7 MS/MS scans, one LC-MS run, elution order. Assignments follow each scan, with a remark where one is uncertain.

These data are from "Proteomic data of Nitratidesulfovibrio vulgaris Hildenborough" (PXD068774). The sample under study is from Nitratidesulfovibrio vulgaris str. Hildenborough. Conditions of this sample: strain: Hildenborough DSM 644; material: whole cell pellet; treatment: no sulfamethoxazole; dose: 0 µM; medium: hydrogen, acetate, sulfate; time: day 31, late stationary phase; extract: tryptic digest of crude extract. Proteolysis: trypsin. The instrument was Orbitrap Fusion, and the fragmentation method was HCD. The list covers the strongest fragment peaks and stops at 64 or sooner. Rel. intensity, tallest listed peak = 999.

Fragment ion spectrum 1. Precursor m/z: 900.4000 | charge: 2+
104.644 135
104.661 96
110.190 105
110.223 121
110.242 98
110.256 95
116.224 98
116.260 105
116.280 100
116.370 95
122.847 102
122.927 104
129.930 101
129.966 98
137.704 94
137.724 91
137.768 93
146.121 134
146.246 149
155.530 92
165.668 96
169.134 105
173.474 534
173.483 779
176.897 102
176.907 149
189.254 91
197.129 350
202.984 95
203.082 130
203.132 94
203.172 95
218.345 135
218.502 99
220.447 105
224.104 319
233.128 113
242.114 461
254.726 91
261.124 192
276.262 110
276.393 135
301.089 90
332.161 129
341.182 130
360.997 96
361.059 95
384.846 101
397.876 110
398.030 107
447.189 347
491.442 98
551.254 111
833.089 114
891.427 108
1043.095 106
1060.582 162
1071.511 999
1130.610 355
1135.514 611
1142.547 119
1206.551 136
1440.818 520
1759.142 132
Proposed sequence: PYADFAPM[+15.9949]GGTC[+57.0215]IPMR, fair
Peaks accounted for:
104.644 135 none
104.661 96 none
110.190 105 none
110.223 121 none
110.242 98 none
110.256 95 none
116.224 98 none
116.260 105 none
116.280 100 none
116.370 95 none
122.847 102 none
122.927 104 none
129.930 101 none
129.966 98 none
137.704 94 none
137.724 91 none
137.768 93 none
146.121 134 none
146.246 149 none
155.530 92 none
165.668 96 none
169.134 105 none
173.474 534 none
173.483 779 none
176.897 102 none
176.907 149 none
189.254 91 none
197.129 350 none
202.984 95 none
203.082 130 none
203.132 94 none
203.172 95 none
218.345 135 none
218.502 99 none
220.447 105 none
224.104 319 none
233.128 113 a2
242.114 461 none
254.726 91 none
261.124 192 b2
276.262 110 none
276.393 135 none
301.089 90 none
332.161 129 b3
341.182 130 none
360.997 96 none
361.059 95 none
384.846 101 none
397.876 110 none
398.030 107 none
447.189 347 b4
491.442 98 none
551.254 111 none
833.089 114 none
891.427 108 y8
1043.095 106 none
1060.582 162 none
1071.511 999 y10-CH4SO
1130.610 355 none
1135.514 611 y10
1142.547 119 y11-CH4SO
1206.551 136 y11
1440.818 520 none
1759.142 132 none

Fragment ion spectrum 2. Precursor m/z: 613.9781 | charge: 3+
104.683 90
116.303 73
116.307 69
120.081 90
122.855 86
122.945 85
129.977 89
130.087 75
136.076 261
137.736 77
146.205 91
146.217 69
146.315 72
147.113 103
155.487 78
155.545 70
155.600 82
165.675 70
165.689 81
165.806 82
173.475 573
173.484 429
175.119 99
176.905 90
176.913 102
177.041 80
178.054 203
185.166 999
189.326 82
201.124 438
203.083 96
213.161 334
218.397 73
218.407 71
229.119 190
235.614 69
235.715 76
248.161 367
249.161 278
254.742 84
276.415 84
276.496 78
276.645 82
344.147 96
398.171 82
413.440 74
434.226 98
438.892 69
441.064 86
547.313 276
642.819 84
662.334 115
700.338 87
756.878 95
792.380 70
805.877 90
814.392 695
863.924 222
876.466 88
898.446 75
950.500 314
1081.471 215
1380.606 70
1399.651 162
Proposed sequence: IVDIDADTVTLDLGETK and a sodium ion in place of a proton (+21.982 Da), position not fixed by the fragments, good
Peaks accounted for:
104.683 90 none
116.303 73 none
116.307 69 none
120.081 90 none
122.855 86 none
122.945 85 none
129.977 89 none
130.087 75 y1-NH3
136.076 261 none
137.736 77 none
146.205 91 none
146.217 69 none
146.315 72 none
147.113 103 y1
155.487 78 none
155.545 70 none
155.600 82 none
165.675 70 none
165.689 81 none
165.806 82 none
173.475 573 none
173.484 429 none
175.119 99 none
176.905 90 none
176.913 102 none
177.041 80 none
178.054 203 none
185.166 999 a2
189.326 82 none
201.124 438 none
203.083 96 none
213.161 334 b2
218.397 73 none
218.407 71 none
229.119 190 none
235.614 69 none
235.715 76 none
248.161 367 y2
249.161 278 none
254.742 84 none
276.415 84 none
276.496 78 none
276.645 82 none
344.147 96 internal-DID
398.171 82 none
413.440 74 none
434.226 98 y4
438.892 69 none
441.064 86 none
547.313 276 y5
642.819 84 y12 2+
662.334 115 y6
700.338 87 y13 2+
756.878 95 y14 2+
792.380 70 none
805.877 90 y15-NH3 2+
814.392 695 y15 2+
863.924 222 y16 2+
876.466 88 y8
898.446 75 none
950.500 314 none
1081.471 215 none
1380.606 70 none
1399.651 162 y13

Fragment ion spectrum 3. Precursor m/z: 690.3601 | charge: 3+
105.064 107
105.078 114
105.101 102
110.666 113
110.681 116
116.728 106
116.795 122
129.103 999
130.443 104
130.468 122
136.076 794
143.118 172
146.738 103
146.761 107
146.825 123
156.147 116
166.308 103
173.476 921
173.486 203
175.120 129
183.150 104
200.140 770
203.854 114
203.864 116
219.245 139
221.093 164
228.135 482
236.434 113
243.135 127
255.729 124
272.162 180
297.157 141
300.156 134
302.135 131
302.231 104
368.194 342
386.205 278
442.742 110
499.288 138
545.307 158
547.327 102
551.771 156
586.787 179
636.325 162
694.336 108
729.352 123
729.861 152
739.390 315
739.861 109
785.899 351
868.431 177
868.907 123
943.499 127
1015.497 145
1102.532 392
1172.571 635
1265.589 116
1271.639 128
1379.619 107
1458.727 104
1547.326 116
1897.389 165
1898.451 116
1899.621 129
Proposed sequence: [+57.0215]-VASAILADVGGDTSHAAITSR, speculative
Peaks accounted for:
105.064 107 none
105.078 114 none
105.101 102 none
110.666 113 none
110.681 116 none
116.728 106 none
116.795 122 none
129.103 999 a1
130.443 104 none
130.468 122 none
136.076 794 none
143.118 172 none
146.738 103 none
146.761 107 none
146.825 123 none
156.147 116 none
166.308 103 none
173.476 921 none
173.486 203 none
175.120 129 y1
183.150 104 none
200.140 770 a2
203.854 114 none
203.864 116 none
219.245 139 none
221.093 164 none
228.135 482 b2
236.434 113 none
243.135 127 none
255.729 124 none
272.162 180 internal-SAI
297.157 141 b3-H2O
300.156 134 internal-LAD
302.135 131 none
302.231 104 none
368.194 342 b4-H2O
386.205 278 b4
442.742 110 none
499.288 138 b5
545.307 158 none
547.327 102 y5
551.771 156 none
586.787 179 y12 2+
636.325 162 y13 2+
694.336 108 none
729.352 123 y15 2+
729.861 152 y15 2+ 13C
739.390 315 none
739.861 109 none
785.899 351 y16 2+
868.431 177 none
868.907 123 none
943.499 127 y9
1015.497 145 none
1102.532 392 none
1172.571 635 y12
1265.589 116 none
1271.639 128 y13
1379.619 107 none
1458.727 104 none
1547.326 116 none
1897.389 165 none
1898.451 116 none
1899.621 129 none

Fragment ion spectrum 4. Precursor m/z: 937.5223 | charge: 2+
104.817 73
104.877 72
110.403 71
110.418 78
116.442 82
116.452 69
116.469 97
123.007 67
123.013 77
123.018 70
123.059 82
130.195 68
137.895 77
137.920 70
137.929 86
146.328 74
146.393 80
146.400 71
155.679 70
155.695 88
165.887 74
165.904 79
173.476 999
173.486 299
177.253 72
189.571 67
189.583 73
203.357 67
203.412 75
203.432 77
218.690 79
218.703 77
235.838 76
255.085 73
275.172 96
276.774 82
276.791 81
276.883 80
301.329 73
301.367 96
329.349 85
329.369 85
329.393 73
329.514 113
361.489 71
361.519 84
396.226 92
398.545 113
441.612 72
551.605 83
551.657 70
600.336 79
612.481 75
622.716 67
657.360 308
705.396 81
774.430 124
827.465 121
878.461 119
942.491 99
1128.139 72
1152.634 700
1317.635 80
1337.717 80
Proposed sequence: VLNPLGQPIDGLGPLD[+57.0215]AK, speculative; or VLNPLGQPIDGLGPLDAK[+57.0215], speculative
Peaks accounted for (best match):
104.817 73 none
104.877 72 none
110.403 71 none
110.418 78 none
116.442 82 none
116.452 69 none
116.469 97 none
123.007 67 none
123.013 77 none
123.018 70 none
123.059 82 none
130.195 68 none
137.895 77 none
137.920 70 none
137.929 86 none
146.328 74 none
146.393 80 none
146.400 71 none
155.679 70 none
155.695 88 none
165.887 74 none
165.904 79 none
173.476 999 none
173.486 299 none
177.253 72 none
189.571 67 none
189.583 73 none
203.357 67 none
203.412 75 none
203.432 77 none
218.690 79 none
218.703 77 none
235.838 76 none
255.085 73 none
275.172 96 none
276.774 82 none
276.791 81 none
276.883 80 none
301.329 73 none
301.367 96 none
329.349 85 none
329.369 85 none
329.393 73 none
329.514 113 none
361.489 71 none
361.519 84 none
396.226 92 internal-PLGQ
398.545 113 none
441.612 72 none
551.605 83 none
551.657 70 none
600.336 79 y5
612.481 75 none
622.716 67 none
657.360 308 y6
705.396 81 b7-NH3
774.430 124 y15 2+
827.465 121 y8
878.461 119 none
942.491 99 y9
1128.139 72 none
1152.634 700 y11
1317.635 80 none
1337.717 80 y13

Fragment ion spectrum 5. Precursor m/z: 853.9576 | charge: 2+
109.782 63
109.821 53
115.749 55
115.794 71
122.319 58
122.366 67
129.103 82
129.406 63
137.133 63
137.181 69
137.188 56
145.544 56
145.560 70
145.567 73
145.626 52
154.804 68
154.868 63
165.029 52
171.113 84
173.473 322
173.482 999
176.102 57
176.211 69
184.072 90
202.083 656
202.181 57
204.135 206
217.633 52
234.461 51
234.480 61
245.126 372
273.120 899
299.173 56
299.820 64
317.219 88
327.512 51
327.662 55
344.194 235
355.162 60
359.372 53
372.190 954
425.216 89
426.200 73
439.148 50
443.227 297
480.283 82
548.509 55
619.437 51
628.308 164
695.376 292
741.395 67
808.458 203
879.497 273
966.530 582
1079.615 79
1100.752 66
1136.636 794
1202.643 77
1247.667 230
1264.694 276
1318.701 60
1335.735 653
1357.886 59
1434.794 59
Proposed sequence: [+57.0215]-SGAVAQGLSAINTYLGK, fair
Peaks accounted for:
109.782 63 none
109.821 53 none
115.749 55 none
115.794 71 none
122.319 58 none
122.366 67 none
129.103 82 y1-H2O
129.406 63 none
137.133 63 none
137.181 69 none
137.188 56 none
145.544 56 none
145.560 70 none
145.567 73 none
145.626 52 none
154.804 68 none
154.868 63 none
165.029 52 none
171.113 84 internal-AV
173.473 322 none
173.482 999 none
176.102 57 none
176.211 69 none
184.072 90 b2-H2O
202.083 656 b2
202.181 57 none
204.135 206 y2
217.633 52 none
234.461 51 none
234.480 61 none
245.126 372 a3
273.120 899 b3
299.173 56 internal-VAQ
299.820 64 none
317.219 88 y3
327.512 51 none
327.662 55 none
344.194 235 a4
355.162 60 none
359.372 53 none
372.190 954 b4
425.216 89 b5-H2O
426.200 73 none
439.148 50 none
443.227 297 b5
480.283 82 y4
548.509 55 none
619.437 51 none
628.308 164 b7
695.376 292 y6
741.395 67 b8
808.458 203 y7
879.497 273 y8
966.530 582 y9
1079.615 79 y10
1100.752 66 none
1136.636 794 y11
1202.643 77 none
1247.667 230 y12-NH3
1264.694 276 y12
1318.701 60 y13-NH3
1335.735 653 y13
1357.886 59 none
1434.794 59 y14

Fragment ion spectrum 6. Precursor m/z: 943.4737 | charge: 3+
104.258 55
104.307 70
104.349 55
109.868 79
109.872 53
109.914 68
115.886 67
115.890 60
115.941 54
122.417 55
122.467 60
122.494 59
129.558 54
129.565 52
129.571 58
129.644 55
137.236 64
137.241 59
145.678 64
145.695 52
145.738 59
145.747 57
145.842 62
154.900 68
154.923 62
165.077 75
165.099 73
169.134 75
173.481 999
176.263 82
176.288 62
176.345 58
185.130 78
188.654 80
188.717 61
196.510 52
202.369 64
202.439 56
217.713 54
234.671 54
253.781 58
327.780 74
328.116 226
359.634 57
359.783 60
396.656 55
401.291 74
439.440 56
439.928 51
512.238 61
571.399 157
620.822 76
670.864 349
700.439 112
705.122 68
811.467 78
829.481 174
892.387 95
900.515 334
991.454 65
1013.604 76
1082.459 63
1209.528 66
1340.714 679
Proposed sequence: ALMFGEN[+0.9840]GAVTEAPVPDDLAEEVAILR, good
Peaks accounted for:
104.258 55 none
104.307 70 none
104.349 55 none
109.868 79 none
109.872 53 none
109.914 68 none
115.886 67 none
115.890 60 none
115.941 54 none
122.417 55 none
122.467 60 none
122.494 59 none
129.558 54 none
129.565 52 none
129.571 58 none
129.644 55 none
137.236 64 none
137.241 59 none
145.678 64 none
145.695 52 none
145.738 59 none
145.747 57 none
145.842 62 none
154.900 68 none
154.923 62 none
165.077 75 none
165.099 73 none
169.134 75 none
173.481 999 none
176.263 82 none
176.288 62 none
176.345 58 none
185.130 78 b2
188.654 80 none
188.717 61 none
196.510 52 none
202.369 64 none
202.439 56 none
217.713 54 none
234.671 54 none
253.781 58 none
327.780 74 none
328.116 226 internal-PDD
359.634 57 none
359.783 60 none
396.656 55 none
401.291 74 y3
439.440 56 none
439.928 51 none
512.238 61 internal-PDDLA
571.399 157 y5
620.822 76 none
670.864 349 y12 2+
700.439 112 y6
705.122 68 none
811.467 78 y7-H2O
829.481 174 y7
892.387 95 b9
900.515 334 y8
991.454 65 b10
1013.604 76 y9
1082.459 63 none
1209.528 66 none
1340.714 679 y12

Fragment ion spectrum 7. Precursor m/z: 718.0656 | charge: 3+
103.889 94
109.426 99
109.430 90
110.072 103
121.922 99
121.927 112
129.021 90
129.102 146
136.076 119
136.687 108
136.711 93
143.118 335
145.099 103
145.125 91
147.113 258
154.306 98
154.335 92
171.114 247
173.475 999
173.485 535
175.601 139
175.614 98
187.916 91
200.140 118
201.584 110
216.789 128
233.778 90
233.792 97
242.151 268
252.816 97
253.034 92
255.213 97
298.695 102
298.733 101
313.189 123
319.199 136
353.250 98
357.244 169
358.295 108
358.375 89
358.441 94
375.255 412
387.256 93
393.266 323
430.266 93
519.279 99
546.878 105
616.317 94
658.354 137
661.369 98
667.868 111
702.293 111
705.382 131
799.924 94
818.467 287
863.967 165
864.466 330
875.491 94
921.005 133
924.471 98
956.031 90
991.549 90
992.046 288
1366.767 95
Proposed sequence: AVAALKDVC[+57.0215]IH[+57.0215]VISLADTAK, speculative; or AVAALKD[+57.0215]VC[+57.0215]IHVISLADTAK, speculative
Peaks accounted for (best match):
103.889 94 none
109.426 99 none
109.430 90 none
110.072 103 imm H
121.922 99 none
121.927 112 none
129.021 90 none
129.102 146 y1-H2O
136.076 119 none
136.687 108 none
136.711 93 none
143.118 335 a2
145.099 103 none
145.125 91 none
147.113 258 y1
154.306 98 none
154.335 92 none
171.114 247 b2
173.475 999 none
173.485 535 none
175.601 139 none
175.614 98 none
187.916 91 none
200.140 118 y2-H2O
201.584 110 none
216.789 128 none
233.778 90 none
233.792 97 none
242.151 268 b3
252.816 97 none
253.034 92 none
255.213 97 none
298.695 102 none
298.733 101 none
313.189 123 b4
319.199 136 y3
353.250 98 none
357.244 169 none
358.295 108 none
358.375 89 none
358.441 94 none
375.255 412 none
387.256 93 none
393.266 323 none
430.266 93 none
519.279 99 none
546.878 105 none
616.317 94 none
658.354 137 none
661.369 98 y18 3+
667.868 111 b12 2+
702.293 111 none
705.382 131 y7
799.924 94 y14 2+
818.467 287 y8
863.967 165 y15 2+
864.466 330 y15 2+ 13C
875.491 94 none
921.005 133 none
924.471 98 none
956.031 90 y17 2+
991.549 90 y18 2+
992.046 288 none
1366.767 95 none